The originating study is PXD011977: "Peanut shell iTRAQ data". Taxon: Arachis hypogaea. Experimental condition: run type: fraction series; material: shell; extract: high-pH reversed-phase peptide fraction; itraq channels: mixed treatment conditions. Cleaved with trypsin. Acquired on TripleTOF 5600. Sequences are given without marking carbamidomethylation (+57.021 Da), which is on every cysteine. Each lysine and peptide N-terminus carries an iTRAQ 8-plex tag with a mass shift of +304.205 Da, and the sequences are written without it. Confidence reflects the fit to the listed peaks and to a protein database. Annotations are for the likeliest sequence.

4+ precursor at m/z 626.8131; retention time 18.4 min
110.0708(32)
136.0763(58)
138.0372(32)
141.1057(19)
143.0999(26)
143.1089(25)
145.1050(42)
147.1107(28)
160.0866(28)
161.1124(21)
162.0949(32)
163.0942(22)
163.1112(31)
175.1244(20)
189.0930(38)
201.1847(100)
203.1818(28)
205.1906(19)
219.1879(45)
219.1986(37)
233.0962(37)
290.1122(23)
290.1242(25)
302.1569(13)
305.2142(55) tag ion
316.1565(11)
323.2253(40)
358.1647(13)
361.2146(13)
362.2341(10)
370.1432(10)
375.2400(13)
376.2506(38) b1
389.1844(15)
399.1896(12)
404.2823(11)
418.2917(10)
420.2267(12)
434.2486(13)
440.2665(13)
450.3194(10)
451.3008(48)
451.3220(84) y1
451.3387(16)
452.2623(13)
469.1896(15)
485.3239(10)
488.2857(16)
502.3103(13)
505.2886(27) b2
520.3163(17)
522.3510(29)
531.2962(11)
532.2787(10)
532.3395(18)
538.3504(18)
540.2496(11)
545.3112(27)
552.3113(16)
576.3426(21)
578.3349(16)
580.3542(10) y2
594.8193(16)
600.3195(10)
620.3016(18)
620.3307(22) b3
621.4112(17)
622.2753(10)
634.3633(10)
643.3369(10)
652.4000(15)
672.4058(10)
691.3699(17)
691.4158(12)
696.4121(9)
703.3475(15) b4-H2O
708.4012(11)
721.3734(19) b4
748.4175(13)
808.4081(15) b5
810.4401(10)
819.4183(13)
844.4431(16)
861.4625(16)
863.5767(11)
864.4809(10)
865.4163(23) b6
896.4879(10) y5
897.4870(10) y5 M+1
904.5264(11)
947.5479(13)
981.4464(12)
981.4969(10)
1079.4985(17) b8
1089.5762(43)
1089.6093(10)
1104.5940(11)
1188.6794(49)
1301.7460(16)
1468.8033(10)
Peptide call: AEDTSGVDLESSLSTQEK
How sure: fairly high
Modified residues: only the fixed ones; Precursor error: -20.7 ppm; Share of listed intensity explained: 16%; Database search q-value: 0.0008; Protein match: Protein TIC 214 (ycf1, A0A1C7D2B7); Residues: 1452-1469; Measured neutral mass: 2503.223 Da; Residues the ladder does not order: V7-D8, L9-L13, S14-Q16